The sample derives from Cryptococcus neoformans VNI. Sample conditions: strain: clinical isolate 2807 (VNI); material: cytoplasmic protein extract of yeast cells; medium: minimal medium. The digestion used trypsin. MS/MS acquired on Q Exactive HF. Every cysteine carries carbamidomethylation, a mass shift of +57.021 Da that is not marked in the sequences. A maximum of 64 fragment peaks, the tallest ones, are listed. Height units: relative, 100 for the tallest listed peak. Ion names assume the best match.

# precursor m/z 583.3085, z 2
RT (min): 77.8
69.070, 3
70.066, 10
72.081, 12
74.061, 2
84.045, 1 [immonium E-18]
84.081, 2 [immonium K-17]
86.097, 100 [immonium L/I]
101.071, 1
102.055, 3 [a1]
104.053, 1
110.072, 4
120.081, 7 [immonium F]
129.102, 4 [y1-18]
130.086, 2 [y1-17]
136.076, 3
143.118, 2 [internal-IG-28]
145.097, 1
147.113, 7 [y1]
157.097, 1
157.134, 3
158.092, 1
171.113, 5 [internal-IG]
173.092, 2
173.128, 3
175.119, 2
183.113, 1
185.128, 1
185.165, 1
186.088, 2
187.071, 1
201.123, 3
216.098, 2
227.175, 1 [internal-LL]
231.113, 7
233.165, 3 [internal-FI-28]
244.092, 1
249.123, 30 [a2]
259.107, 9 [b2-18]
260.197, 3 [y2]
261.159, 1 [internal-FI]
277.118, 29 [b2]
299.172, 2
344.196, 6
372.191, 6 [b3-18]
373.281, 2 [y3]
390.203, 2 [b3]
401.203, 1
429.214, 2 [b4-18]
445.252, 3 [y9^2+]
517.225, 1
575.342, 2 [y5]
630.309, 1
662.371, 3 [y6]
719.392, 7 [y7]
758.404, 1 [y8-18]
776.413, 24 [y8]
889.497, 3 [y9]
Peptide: EFIGGSSDLLK
Est. probability: 99%
Modifications: none; Precursor error: -0.2 ppm; Share of listed intensity explained: 77%; From protein: Glutaredoxin (CNAG_01005, J9VKY5); Location: 120-130; Taxon: Cryptococcus neoformans; Measured neutral mass: 1164.602 Da; Residues whose order the peaks leave open: E1-F2, S7-D8